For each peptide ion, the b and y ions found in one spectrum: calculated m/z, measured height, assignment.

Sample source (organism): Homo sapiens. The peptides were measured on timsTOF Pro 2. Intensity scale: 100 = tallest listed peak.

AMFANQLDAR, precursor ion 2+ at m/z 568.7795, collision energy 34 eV
- 203.085 | 33 b2
- 246.156 | 98 y2
- 350.153 | 56 b3
- 361.183 | 28 y3
- 421.190 | 24 b4
- 474.267 | 47 y4
- 535.233 | 28 b5
- 602.326 | 40 y5
- 716.369 | 100 y6
- 787.406 | 67 y7
- 934.474 | 20 y8
- 1065.515 | 12 y9

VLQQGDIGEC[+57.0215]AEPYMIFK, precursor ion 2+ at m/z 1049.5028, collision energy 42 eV
- 341.218 | 73 b3
- 407.265 | 86 y3
- 469.277 | 24 b4
- 538.306 | 59 y4
- 641.325 | 31 b6
- 754.409 | 100 b7
- 798.422 | 98 y6
- 927.464 | 68 y7
- 940.473 | 40 b9
- 998.502 | 11 y8
- 1158.532 | 84 y9
- 1171.541 | 39 b11
- 1287.575 | 51 y10
- 1300.584 | 49 b12
- 1344.596 | 15 y11
- 1457.680 | 33 y12

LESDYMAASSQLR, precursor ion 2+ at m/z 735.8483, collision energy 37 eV
- 416.262 | 27 y3
- 445.193 | 31 b4
- 590.326 | 56 y5
- 608.256 | 38 b5
- 661.363 | 100 y6
- 732.400 | 45 y7
- 739.297 | 23 b6
- 863.440 | 13 y8
- 1026.504 | 10 y9
- 1141.531 | 5 y10
- 1228.563 | 11 y11

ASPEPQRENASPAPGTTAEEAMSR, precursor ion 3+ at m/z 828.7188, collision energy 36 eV
- 385.172 | 49 b4
- 393.191 | 30 y3
- 505.239 | 54 b9++
- 540.757 | 39 b10++
- 575.264 | 100 y11++
- 584.273 | 67 b11++
- 593.271 | 10 y5
- 632.799 | 12 b12++
- 659.309 | 41 y13++
- 668.318 | 41 b13++
- 702.825 | 47 y14++
- 716.844 | 40 b14++
- 745.355 | 36 b15++
- 793.351 | 18 y7
- 795.365 | 22 y16++
- 795.879 | 41 b16++
- 846.403 | 34 b17++
- 859.886 | 45 y17++
- 894.399 | 13 y8
- 995.446 | 34 y9
- 1050.492 | 55 y20++
- 1052.468 | 18 y10
- 1080.507 | 53 b10
- 1112.003 | 22 b22++
- 1115.014 | 32 y21++
- 1149.521 | 51 y11
- 1163.540 | 32 y22++
- 1167.539 | 41 b11
- 1220.558 | 18 y12
- 1317.610 | 18 y13
- 1335.629 | 5 b13

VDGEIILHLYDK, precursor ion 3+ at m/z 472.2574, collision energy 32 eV
- 262.140 | 22 y2
- 338.177 | 67 y5++
- 425.203 | 49 y3
- 507.803 | 100 y8++
- 538.287 | 55 y4
- 675.346 | 63 y5
- 788.430 | 19 y6
- 901.514 | 29 y7
- 1014.598 | 16 y8

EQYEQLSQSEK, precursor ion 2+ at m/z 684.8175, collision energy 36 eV
- 363.187 | 89 y3
- 421.172 | 59 b3
- 491.246 | 38 y4
- 550.214 | 17 b4
- 578.278 | 55 y5
- 691.362 | 100 y6
- 819.421 | 30 y7
- 948.463 | 28 y8
- 1111.527 | 30 y9
- 1222.522 | 36 b10

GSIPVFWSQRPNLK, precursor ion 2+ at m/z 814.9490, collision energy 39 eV
- 260.197 | 100 y2
- 355.198 | 76 b4
- 454.266 | 73 b5
- 471.293 | 52 y4
- 601.334 | 26 b6
- 627.394 | 11 y5
- 755.452 | 62 y6
- 787.414 | 85 b7
- 842.484 | 53 y7
- 1028.564 | 67 y8
- 1158.605 | 30 b10
- 1175.632 | 47 y9
- 1274.700 | 41 y10
- 1371.753 | 24 y11

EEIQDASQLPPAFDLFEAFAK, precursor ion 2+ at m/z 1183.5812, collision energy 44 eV
- 436.255 | 38 y4
- 500.235 | 82 b4
- 565.298 | 79 y5
- 686.299 | 100 b6
- 712.366 | 33 y6
- 901.390 | 58 b8
- 1014.474 | 70 b9
- 1352.688 | 92 y12
- 1465.773 | 67 y13

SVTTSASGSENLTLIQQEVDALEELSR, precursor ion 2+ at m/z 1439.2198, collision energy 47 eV
- 504.278 | 82 y4
- 633.320 | 100 y5
- 691.326 | 66 b8
- 746.404 | 77 y6
- 817.441 | 82 y7
- 907.400 | 60 b10
- 932.468 | 84 y8
- 1134.527 | 69 b12
- 1416.697 | 35 y12
- 1461.743 | 95 b15

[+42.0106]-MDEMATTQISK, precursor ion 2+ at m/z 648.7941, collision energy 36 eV
- 289.085 | 51 b2
- 347.229 | 45 y3
- 418.128 | 39 b3
- 475.287 | 48 y4
- 549.168 | 78 b4
- 576.335 | 33 y5
- 620.205 | 23 b5
- 677.383 | 45 y6
- 721.253 | 26 b6
- 748.420 | 100 y7
- 879.460 | 32 y8
- 1008.503 | 26 y9
- 1123.530 | 26 y10